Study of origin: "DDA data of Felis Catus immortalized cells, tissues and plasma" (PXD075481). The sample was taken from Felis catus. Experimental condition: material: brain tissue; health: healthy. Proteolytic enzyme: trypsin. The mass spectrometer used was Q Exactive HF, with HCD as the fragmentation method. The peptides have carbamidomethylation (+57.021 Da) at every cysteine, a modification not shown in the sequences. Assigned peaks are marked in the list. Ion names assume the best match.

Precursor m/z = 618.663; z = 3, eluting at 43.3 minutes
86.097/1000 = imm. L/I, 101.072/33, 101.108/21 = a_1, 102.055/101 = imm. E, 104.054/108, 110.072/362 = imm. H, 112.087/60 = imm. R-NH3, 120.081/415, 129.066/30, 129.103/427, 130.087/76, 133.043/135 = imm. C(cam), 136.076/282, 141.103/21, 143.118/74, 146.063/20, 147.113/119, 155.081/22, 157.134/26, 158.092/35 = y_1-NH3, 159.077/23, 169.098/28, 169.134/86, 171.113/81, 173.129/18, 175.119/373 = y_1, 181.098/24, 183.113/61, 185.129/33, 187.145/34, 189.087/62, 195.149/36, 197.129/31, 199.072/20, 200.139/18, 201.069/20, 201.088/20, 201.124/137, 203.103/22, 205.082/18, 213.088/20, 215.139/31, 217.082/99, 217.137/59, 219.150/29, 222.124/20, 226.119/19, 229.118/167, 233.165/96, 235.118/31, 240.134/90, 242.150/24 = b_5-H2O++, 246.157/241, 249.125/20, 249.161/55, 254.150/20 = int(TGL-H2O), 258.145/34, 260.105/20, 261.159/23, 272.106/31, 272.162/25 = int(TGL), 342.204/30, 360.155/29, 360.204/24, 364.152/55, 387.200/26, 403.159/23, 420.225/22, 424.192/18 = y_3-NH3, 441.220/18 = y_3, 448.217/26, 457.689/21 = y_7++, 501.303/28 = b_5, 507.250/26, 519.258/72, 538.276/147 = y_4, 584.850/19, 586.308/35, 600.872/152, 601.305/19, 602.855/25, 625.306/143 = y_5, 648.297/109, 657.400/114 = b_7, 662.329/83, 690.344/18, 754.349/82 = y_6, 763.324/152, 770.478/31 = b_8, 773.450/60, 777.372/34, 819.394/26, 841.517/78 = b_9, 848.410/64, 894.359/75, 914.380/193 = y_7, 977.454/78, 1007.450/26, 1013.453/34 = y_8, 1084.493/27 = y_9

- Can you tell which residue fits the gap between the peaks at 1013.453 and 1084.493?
  Subtraction gives 71.040, which matches the residue mass of alanine (A) (71.037).

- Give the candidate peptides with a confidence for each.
  KTTGLVGLAVCESPHER 99%
Looks chimeric with: LDLMDEGTDAR, charge 2, m/z 618.28; its peaks: b_2 = 229.118 | y_2 = 246.157 | b_3 = 342.204 | y_6 = 648.297 | y_7 = 763.324 | y_8 = 894.359 | y_9 = 1007.450